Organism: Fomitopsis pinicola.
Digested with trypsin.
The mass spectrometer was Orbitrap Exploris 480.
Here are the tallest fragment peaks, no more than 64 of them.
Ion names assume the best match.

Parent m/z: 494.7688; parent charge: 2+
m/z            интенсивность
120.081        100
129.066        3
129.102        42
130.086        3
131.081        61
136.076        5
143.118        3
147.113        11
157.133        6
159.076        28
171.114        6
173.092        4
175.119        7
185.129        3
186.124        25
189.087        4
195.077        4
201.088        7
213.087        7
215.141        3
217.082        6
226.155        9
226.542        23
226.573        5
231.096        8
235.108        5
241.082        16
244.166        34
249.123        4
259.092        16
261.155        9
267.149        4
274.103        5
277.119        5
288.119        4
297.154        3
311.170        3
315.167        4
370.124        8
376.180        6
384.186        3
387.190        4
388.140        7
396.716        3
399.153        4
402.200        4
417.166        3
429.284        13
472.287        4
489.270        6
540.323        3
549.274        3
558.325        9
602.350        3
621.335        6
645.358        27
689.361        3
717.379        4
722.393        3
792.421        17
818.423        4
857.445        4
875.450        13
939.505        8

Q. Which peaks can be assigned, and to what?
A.
147.11 → y_1
261.16 → y_2
376.18 → y_3
489.27 → y_4
602.35 → y_5
717.38 → y_6
818.42 → y_7
875.45 → y_8
171.11 → b_2
387.19 → b_4
129.10 → y_1-18
130.09 → y_1-17
857.45 → y_8-18
143.12 → a_2
244.17 → a_3

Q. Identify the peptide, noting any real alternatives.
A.
1. IGTDIIDNK (high)
Further peaks fit a co-eluting peptide: SAEEEFFSEGKPK (3+), giving b_2 159.08, b_3 288.12, y_4 429.28, y_5 558.33, y_6 645.36, y_7 792.42